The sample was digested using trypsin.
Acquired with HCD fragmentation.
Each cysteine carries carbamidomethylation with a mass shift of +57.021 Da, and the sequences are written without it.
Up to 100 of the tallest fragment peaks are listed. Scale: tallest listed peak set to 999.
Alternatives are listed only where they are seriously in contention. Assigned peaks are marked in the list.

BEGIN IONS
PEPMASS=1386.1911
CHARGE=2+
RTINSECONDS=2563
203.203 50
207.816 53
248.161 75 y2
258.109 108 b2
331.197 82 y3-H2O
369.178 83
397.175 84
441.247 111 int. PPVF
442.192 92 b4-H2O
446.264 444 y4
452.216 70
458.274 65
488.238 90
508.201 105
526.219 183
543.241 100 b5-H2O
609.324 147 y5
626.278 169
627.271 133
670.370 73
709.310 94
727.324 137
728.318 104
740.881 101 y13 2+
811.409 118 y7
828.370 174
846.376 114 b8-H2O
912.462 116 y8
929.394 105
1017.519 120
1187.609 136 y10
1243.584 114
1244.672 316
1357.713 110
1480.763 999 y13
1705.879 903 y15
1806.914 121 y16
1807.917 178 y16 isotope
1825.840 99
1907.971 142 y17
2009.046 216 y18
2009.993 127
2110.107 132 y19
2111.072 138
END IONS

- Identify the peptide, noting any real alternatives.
  QETTTTTTTTPQPPVFQTTTYPTTK
Match confidence: secure, 99%

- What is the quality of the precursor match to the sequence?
  m/z calculated: 1386.1847. Resulting error: +4.6 ppm.

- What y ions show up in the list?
  y2, y4, y5, y7, y8, y10, y13, y15, y16, y17, y18 and y19.

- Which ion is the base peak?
  Ion y13 is the peak at m/z 1480.763: the last 13 residues (PPVFQTTTYPTTK), charge 1+.